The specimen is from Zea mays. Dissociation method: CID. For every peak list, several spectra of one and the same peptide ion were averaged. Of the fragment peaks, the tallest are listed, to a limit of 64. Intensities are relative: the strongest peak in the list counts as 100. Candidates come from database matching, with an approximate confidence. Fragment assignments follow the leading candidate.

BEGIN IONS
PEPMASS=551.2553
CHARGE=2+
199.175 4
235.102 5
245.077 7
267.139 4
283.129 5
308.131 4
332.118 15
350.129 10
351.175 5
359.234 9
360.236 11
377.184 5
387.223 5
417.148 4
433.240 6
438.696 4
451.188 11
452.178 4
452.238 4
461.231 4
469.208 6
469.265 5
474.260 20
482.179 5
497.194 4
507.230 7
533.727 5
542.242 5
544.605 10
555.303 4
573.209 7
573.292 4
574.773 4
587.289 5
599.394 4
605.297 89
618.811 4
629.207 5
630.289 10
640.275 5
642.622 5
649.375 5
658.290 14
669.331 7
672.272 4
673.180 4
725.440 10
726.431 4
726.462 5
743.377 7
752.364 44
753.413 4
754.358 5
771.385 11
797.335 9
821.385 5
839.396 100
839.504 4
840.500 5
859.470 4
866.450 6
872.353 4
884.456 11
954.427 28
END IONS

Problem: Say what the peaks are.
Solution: y3+ +ALR = 359.234 | y4+ +D = 474.260 | y5+ +M = 605.297 | y6+ +F = 752.364 | y7+ +S = 839.396 | y8+ +D = 954.427 | b3+ +FDS = 350.129 | b4+ +F = 497.194 | y5-H2O+ = 587.289 | y7-H2O+ = 821.385 | b3-H2O+ = 332.118 | a2+ = 235.102 | precursor-H2O++ = 542.242

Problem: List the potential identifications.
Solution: FDSFMDALR
Confidence in the match: confident, 99%

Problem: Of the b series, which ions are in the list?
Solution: b3 and b4.

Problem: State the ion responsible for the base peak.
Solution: The peak at m/z 839.396 belongs to y7+, i.e. the last 7 residues (SFMDALR), charge 1+.

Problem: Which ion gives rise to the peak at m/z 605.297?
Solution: That peak, m/z 605.297, is y5+: the last 5 residues (MDALR), charge 1+.

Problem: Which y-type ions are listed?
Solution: y3, y4, y5, y6, y7 and y8.